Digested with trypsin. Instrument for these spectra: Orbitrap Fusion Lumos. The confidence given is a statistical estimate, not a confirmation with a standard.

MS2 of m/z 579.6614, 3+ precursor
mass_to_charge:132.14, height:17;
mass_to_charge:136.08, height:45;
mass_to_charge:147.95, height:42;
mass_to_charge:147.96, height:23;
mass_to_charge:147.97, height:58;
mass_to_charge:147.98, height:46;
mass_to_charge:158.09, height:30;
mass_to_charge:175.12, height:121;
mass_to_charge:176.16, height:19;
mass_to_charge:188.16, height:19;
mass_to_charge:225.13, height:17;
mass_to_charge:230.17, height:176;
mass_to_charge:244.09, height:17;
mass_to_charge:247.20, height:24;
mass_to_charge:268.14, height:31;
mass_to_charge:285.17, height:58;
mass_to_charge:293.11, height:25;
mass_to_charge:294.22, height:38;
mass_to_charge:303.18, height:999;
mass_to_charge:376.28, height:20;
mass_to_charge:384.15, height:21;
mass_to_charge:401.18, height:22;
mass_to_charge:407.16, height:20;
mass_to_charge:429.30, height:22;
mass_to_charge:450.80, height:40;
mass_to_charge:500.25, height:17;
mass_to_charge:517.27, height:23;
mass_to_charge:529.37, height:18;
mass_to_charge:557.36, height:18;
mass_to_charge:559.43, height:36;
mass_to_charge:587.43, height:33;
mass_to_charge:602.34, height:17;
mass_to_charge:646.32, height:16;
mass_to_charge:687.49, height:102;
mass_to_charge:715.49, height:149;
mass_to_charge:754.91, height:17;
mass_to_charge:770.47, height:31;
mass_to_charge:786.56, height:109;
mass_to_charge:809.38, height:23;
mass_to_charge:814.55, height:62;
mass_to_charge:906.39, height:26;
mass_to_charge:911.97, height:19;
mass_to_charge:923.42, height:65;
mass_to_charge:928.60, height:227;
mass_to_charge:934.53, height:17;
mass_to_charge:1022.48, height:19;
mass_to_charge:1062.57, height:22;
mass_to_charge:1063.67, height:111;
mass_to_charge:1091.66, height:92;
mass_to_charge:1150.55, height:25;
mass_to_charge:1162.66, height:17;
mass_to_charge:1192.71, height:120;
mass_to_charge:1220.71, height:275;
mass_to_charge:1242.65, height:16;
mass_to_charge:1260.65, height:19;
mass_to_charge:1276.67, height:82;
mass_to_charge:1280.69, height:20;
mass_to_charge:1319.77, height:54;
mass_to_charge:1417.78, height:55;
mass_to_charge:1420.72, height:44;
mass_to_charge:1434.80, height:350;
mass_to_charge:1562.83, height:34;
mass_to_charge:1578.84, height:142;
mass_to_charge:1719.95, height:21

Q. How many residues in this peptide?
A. A total of 10 residues.

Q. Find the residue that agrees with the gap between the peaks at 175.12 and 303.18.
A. Subtraction gives 128.06, which matches the residue mass of glutamine (Q) (128.06).

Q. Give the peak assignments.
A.
y2 303.18
b8 1434.80
b6 1220.71
b4 928.60
whole tag 230.17
b2 715.49
y1 175.12
a6 1192.71
a5 1063.67
a3 786.56
a2 687.49
b5 1091.66
y7 923.42
b3 814.55
y2-H2O 285.17
b8-NH3 1417.78
b7 1319.77
imm. Y 136.08
b1(2+) 294.22
a1 559.43
b1 587.43
y1-NH3 158.09
y7-NH3 906.39
int(YE) 293.11
y9 1150.55
y4 517.27
y6 809.38
y3-NH3 401.18
int(NYE) 407.16
y8 1022.48
y4-NH3 500.25
b6-NH3(2+) 602.34
int(DQ) 244.09
y5 646.32

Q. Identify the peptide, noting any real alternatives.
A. [TMT6plex]-K[TMT6plex]QVNYEVDQR (very strong, 99%)

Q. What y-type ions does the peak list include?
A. y1, y2, y4, y5, y6, y7, y8 and y9.

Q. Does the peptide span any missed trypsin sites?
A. 1 left uncut: after K1.